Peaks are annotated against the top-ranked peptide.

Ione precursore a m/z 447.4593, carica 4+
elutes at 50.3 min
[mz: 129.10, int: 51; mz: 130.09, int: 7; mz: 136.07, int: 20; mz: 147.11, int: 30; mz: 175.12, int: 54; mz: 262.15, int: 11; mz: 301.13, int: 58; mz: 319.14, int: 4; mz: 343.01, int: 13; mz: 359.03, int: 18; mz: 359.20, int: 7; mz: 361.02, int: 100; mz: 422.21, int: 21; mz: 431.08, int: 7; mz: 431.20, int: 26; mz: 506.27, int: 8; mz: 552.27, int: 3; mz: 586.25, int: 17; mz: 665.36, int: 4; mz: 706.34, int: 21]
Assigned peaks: 175.12 -> y1 +R, 262.15 -> y2 +S, 359.20 -> y3 +P, 506.27 -> y4 +F, 706.34 -> y6 +AE, 422.21 -> y7^2 +H, 586.25 -> b5
Top hit: ARQDDAEASHAEFPSR
Confidence: 0.90
Modifications: none
Formula: C73H111N25O28
Monoisotopic mass: 1785.8030 Da
Precursor error: +2.8 ppm
Matched intensity: 29%
Backbone bonds with an ion: 7 of 15
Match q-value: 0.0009
Source protein: Recombinase-related protein (PP_1118, Q88NT6)
Location: 392-407
Organism: Pseudomonas putida
Order taken from the database: A1-D5, A6-S9, A11-E12

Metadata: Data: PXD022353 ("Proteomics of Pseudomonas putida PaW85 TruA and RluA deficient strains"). The sample analysed here came from Pseudomonas putida KT2440. Conditions of this sample: strain: PaW85 (KT2440 isogenic); material: whole cells; genotype: rluA deletion; medium: M9 glucose + casamino acids; time: mid-log phase. The proteins had been digested by trypsin. Spectra were acquired on LTQ Orbitrap XL.